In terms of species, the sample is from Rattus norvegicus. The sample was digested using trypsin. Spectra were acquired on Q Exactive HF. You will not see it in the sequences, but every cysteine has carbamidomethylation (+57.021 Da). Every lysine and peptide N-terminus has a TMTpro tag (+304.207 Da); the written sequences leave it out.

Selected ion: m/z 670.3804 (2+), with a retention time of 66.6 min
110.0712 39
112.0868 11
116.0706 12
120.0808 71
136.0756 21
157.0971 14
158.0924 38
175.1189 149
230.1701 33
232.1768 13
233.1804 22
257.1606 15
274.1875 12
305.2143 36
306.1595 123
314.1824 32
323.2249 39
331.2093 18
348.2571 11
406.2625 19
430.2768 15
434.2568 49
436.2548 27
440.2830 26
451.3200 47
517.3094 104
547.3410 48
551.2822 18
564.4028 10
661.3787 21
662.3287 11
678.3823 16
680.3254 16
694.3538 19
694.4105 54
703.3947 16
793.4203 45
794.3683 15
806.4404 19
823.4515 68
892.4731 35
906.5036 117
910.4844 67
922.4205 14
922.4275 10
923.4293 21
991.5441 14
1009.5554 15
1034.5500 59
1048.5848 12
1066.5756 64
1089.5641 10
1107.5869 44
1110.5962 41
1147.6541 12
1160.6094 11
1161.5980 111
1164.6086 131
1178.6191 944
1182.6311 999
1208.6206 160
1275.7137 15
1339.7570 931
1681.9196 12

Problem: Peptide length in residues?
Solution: Number of residues: 9.

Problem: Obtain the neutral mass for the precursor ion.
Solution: 1338.746 Da, from (m/z − 1.00728) × 2.

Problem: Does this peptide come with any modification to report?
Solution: The answer is no.

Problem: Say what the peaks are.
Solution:
| m/z | ion |
|---|---|
| 175.1189 | y1 +R |
| 274.1875 | y2 +V |
| 331.2093 | y3 +G |
| 430.2768 | y4 +V |
| 517.3094 | y5 +S |
| 793.4203 | y7 +FE |
| 906.5036 | y8 +L |
| 434.2568 | b1 +E |
| 547.3410 | b2 +L |
| 694.4105 | b3 +F |
| 823.4515 | b4 +E |
| 910.4844 | b5 +S |
| 1009.5554 | b6 +V |
| 1066.5756 | b7 +G |
| 158.0924 | y1-NH3 |
| 257.1606 | y2-NH3 |
| 314.1824 | y3-NH3 |
| 892.4731 | b5-H2O |
| 991.5441 | b6-H2O |
| 406.2625 | a1 |
| 661.3787 | p-H2O++ |
| 1339.7570 | p |
| 112.0868 | imm(R-NH3) |
| 120.0808 | imm(F) |
| 305.2143 | intact tag |

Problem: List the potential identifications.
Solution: ELFESVGVR
Match confidence: 99%
Alternative assignments: none